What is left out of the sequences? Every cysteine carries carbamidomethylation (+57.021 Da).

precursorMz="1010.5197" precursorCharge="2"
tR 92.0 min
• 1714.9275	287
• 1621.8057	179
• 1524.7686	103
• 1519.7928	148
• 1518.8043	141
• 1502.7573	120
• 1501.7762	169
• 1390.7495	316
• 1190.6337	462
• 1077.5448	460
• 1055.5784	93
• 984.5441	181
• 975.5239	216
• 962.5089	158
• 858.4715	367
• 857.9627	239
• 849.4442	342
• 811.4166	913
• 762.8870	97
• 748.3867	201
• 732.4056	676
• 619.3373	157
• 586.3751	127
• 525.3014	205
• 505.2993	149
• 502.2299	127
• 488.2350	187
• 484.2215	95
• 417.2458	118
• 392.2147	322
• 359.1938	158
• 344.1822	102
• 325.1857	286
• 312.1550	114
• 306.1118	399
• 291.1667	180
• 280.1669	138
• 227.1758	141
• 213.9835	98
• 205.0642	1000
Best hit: M[Oxidation]GTPVQK[Lactyl]LDLTENLTGSK, highly likely, 90%
Modifications: oxidation on M1 and lactylation on K7 | Elemental formula: C85H146N22O32S | Precursor error: +2.7 ppm | Backbone bonds with an ion: 13 of 17 | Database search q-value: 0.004 | Source protein: Proliferation marker protein Ki-67 (MKI67, P46013) | Protein's organism: Homo sapiens | Observed mass: 2019.025 Da | Termini: one end was not made by the enzyme | Residues whose order the peaks leave open: M1-G2, P4-V5, G16-K18
Fragment assignments: b2 = 205.0642, y3 = 291.1667, b3 = 306.1118, internal-PVQ = 325.1857, internal-LTE = 344.1822, internal-LTGS = 359.1938, y4 = 392.2147, b5-18 = 484.2215, b5 = 502.2299, y5 = 505.2993, internal-PVQK[Lactyl] = 525.3014, y6 = 619.3373, y7 = 748.3867, y8 = 849.4442, y15(2+) = 857.9627, y15(2+) iso1 = 858.4715, y9 = 962.5089, y10 = 1077.5448, y11 = 1190.6337, y12 = 1390.7495, y13-17 = 1501.7762, y13 = 1518.8043, y15 = 1714.9275

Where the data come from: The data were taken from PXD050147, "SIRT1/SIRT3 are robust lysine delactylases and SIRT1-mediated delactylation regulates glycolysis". The biological source of the sample is Homo sapiens. The sample: strain: HepG2; material: cells; health: hepatoblastoma; genotype: SIRT1 knockout; extract: lysine lactylation peptide enrichment (pan anti-Kla). Proteins were digested with trypsin. The instrument in this experiment was Q Exactive HF; ions were fragmented by HCD.